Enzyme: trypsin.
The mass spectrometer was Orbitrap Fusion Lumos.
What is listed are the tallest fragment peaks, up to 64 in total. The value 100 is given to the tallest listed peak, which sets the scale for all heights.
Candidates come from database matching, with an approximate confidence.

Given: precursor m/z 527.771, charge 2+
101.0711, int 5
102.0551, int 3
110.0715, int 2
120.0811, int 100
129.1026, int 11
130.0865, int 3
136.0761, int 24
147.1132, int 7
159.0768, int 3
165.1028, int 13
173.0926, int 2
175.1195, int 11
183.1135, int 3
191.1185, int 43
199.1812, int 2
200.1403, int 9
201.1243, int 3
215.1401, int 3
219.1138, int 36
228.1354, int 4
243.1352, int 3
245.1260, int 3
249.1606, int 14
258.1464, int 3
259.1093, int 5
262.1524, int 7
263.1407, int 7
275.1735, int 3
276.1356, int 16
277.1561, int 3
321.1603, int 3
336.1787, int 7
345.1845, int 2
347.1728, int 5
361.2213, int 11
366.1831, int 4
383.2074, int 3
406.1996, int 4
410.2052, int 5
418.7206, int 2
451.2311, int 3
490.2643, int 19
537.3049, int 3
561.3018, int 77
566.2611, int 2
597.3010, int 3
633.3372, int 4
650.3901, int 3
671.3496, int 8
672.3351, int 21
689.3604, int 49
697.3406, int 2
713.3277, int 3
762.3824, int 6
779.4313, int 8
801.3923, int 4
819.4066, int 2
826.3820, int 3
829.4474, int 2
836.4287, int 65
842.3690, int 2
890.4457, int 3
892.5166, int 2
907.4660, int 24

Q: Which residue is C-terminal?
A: Arginine (R).

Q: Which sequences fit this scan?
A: {"FAFQAEVSR": 0.99}

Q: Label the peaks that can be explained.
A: 101.0711 imm(Q); 102.0551 imm(E); 120.0811 imm(F); 175.1195 y1; 191.1185 a2; 219.1138 b2; 245.1260 y2-17; 262.1524 y2; 276.1356 internal-FQ; 336.1787 y6-18^2+; 345.1845 y6^2+; 347.1728 internal-AFQ; 361.2213 y3; 366.1831 b3; 410.2052 y7-17^2+; 418.7206 y7^2+; 490.2643 y4; 561.3018 y5; 671.3496 y6-18; 672.3351 y6-17; 689.3604 y6; 819.4066 y7-17; 836.4287 y7; 890.4457 y8-17; 907.4660 y8

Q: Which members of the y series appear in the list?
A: y1, y2, y3, y4, y5, y6, y7 and y8.

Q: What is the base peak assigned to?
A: The m/z 120.0811 peak is imm(F), meaning the immonium ion of phenylalanine.